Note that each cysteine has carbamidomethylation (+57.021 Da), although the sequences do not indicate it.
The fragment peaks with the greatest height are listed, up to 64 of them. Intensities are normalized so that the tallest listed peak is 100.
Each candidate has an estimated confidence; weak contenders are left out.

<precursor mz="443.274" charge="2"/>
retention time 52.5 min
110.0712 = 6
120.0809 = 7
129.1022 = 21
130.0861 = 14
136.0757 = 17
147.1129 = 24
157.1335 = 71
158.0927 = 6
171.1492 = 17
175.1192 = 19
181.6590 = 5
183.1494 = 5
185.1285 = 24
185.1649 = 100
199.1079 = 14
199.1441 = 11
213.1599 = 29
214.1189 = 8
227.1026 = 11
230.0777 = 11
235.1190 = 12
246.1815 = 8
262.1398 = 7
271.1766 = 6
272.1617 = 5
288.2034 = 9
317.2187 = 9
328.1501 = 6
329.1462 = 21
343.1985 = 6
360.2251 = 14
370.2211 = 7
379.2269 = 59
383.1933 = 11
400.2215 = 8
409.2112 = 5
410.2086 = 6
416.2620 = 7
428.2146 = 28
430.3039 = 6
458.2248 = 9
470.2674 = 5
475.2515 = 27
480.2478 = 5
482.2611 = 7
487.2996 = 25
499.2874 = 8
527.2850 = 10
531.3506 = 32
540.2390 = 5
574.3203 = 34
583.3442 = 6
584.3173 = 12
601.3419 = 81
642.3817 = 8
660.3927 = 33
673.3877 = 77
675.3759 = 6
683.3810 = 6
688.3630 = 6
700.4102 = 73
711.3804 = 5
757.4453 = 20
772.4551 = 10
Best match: LVVVDNVK
Certainty: confident
Modifications: none | Elemental formula: C40H72N10O12 | Cleavages seen: 7 of 7 | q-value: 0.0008 | Protein match: Cytokinin riboside 5'-monophosphate phosphoribohydrolase (log, O05306) | Species: Mycobacterium tuberculosis
Matched peaks:
y1-H2O	129.1022
y1-NH3	130.0861
y1	147.1129
a2	185.1649
b2	213.1599
y2	246.1815
int VDN	329.1462
y3-NH3	343.1985
y3	360.2251
int VVDN	428.2146
y4-NH3	458.2248
y4	475.2515
y5	574.3203
y6	673.3877
y7	772.4551
Probably mixed in: ALVNAQLR (2+, m/z 442.77): y1 175.1192, b2 185.1285, y2 288.2034, y3 416.2620, y4 487.2996, y5 601.3419, y6 700.4102

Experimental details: The analysed material came from Mycobacterium tuberculosis H37Rv. Proteins were proteolysed with trypsin. Recorded on Orbitrap Eclipse.